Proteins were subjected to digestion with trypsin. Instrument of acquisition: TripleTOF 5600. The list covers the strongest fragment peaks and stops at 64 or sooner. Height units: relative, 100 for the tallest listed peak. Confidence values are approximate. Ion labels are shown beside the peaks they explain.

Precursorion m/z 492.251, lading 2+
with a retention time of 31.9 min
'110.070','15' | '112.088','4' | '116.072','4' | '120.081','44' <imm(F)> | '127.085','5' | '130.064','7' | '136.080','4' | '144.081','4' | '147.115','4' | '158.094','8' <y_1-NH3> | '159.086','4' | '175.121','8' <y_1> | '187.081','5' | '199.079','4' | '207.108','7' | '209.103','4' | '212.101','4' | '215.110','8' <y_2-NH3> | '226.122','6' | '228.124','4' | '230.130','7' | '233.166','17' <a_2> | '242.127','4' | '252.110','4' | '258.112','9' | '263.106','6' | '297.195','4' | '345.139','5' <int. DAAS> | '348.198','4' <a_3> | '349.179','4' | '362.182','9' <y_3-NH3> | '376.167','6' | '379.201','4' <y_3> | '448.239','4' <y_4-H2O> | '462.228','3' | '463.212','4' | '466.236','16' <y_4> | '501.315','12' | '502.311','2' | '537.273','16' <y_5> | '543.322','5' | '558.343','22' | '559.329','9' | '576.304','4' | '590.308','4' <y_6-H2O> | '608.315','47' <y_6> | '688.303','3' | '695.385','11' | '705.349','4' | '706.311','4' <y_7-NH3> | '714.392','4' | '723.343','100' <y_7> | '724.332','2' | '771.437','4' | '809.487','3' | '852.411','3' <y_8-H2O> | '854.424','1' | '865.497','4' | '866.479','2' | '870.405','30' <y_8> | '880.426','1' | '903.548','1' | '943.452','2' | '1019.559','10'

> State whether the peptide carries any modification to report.
No modifications to list.

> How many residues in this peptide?
Length: 9 residues.

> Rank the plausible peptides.
LFDAASFGR
Assignment confidence: 99%

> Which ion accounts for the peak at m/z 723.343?
The peak at m/z 723.343 is y_7: the last 7 residues (DAASFGR), charge 1+.

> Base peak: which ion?
m/z 723.343 is identified as y_7, representing the last 7 residues (DAASFGR), charge 1+.